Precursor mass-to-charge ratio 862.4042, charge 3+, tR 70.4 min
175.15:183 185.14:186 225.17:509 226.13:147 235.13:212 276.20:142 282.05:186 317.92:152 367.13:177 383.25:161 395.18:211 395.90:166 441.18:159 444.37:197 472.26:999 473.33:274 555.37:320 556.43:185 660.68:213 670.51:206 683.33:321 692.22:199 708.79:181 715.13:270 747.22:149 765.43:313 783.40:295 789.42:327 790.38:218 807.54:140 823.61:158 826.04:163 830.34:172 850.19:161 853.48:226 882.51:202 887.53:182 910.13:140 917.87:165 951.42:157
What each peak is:
* 472.26 = y4
* 225.17 = b2
* 789.42 = y7-98
* 683.33 = b14-18(2+)
* 555.37 = y5-98
* 765.43 = b8-18
* 783.40 = b8
* 473.33 = y4+i
* 790.38 = y6
* 395.18 = b4
* 882.51 = b9
* 444.37 = y7(2+)
* 282.05 = b3
* 175.15 = y1
* 887.53 = y7
* 395.90 = y6(2+)
* 850.19 = b17(2+)
* 951.42 = b10-18
* 276.20 = y2
Sequences that fit:
1) HSGISSTLVSANNDNNSPHT(+79.97)PVTR	moderate, 80%
2) HSGISSTLVSANNDNNS(+79.97)PHTPVTR	very weak, 15%
Positional isomers that this scan does not fully resolve.
Organism: Saccharomyces cerevisiae
Observed mass: 2584.191 Da

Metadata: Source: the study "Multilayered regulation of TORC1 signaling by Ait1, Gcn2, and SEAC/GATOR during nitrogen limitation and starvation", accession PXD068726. The material is from Saccharomyces cerevisiae. The enzyme used for digestion was trypsin. Instrument used: Orbitrap Fusion Lumos. Fragment m/z values are accurate only to about 0.5.